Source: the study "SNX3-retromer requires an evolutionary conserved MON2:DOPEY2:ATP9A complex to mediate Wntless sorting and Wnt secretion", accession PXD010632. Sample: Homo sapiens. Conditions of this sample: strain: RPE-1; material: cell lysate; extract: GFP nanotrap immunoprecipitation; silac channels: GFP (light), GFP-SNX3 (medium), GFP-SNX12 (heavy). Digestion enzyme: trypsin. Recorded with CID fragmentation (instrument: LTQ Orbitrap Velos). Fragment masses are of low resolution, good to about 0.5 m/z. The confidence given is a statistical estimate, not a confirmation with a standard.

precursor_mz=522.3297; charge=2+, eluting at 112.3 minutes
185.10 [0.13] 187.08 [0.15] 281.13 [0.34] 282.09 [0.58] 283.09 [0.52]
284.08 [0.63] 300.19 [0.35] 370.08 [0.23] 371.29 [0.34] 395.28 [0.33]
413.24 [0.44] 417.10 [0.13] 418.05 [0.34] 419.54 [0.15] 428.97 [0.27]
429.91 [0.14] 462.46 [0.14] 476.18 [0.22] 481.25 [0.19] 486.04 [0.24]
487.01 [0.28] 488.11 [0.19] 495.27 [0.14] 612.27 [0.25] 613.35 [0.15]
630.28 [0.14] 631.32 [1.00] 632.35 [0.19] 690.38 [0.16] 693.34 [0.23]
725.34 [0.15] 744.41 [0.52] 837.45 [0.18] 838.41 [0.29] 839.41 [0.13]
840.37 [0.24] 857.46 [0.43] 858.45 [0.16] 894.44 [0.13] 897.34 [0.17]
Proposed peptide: SVILIFSVR(+10) (confidence 99%)
Chemical formula: C43[13C]6H84N8[15N]4O12 | Monoisotopic mass: 1042.6414 Da | Mass error: +3.3 ppm | Share of listed intensity explained: 48% | Cleavages seen: 6 of 8 | Observed mass: 1042.645 Da | Residues the ladder does not order: S1-V2, I5-F6
Fragment annotation: 185.10 = y1; 187.08 = b2; 282.09 = b3-H2O; 284.08 = y2; 300.19 = b3; 371.29 = y3; 395.28 = b4-H2O; 413.24 = b4; 631.32 = y5; 632.35 = y5 13C; 744.41 = y6; 857.46 = y7; 858.45 = y7 13C